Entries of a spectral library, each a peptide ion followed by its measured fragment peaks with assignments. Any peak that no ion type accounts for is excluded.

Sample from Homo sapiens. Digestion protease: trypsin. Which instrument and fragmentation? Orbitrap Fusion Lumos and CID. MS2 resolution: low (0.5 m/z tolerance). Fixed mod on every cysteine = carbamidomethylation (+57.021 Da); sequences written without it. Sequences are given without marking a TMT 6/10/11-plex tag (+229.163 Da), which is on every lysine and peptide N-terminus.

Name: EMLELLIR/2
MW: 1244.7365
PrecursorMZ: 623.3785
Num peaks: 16
359.09 21 b1
490.18 21 b2
514.30 79 y4
515.38 13 y4 M+1
575.09 13 a3
603.20 28 b3
604.09 12 b3 M+1
614.21 74 precursor-H2O^2+
732.27 100 b4
733.25 13 b4 M+1
756.34 15 y6
845.38 65 b5
887.38 33 y7
958.39 78 b6
959.39 13 b6 M+1
1071.46 33 b7
Assignment confidence: 0.99